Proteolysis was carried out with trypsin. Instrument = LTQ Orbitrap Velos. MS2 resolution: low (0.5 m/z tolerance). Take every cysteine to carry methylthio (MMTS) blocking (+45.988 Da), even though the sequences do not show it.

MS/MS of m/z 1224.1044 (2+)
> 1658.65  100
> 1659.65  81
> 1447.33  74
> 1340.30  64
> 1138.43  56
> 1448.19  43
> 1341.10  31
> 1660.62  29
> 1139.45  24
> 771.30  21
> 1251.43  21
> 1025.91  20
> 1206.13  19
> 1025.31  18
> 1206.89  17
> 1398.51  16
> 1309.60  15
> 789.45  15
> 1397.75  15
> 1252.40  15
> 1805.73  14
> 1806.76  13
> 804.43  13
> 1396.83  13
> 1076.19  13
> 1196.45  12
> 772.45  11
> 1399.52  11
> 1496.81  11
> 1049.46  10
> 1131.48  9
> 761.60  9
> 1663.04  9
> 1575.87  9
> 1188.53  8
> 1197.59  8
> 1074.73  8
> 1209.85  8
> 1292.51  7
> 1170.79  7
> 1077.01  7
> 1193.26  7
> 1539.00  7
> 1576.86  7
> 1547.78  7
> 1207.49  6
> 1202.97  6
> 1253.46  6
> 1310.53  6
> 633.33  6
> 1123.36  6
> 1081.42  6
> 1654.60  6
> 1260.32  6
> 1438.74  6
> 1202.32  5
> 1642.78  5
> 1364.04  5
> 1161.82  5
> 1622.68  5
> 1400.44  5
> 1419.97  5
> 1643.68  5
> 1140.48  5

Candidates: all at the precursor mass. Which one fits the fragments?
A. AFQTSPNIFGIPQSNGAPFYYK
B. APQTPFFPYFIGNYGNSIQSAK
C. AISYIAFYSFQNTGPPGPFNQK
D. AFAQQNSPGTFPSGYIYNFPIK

It's B: APQTPFFPYFIGNYGNSIQSAK. Matched b and y ions stand at 2 for A, 17 for B, 3 for C and 1 for D.

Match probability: 99%
Peak assignments:
  633.33 y6
  771.30 b7-H2O
  772.45 b7-H2O iso1
  789.45 b7
  804.43 y8
  1025.91 y18^2
  1049.46 b9
  1076.19 y19^2
  1081.42 y10
  1138.43 y11
  1139.45 y11 iso1
  1188.53 y21^2
  1196.45 b10
  1197.59 b10 iso1
  1251.43 y12
  1252.40 y12 iso1
  1292.51 b11-NH3
  1309.60 b11
  1310.53 b11 iso1
  1398.51 y13
  1399.52 y13 iso1
  1658.65 y15
  1659.65 y15 iso1
  1805.73 y16
  1806.76 y16 iso1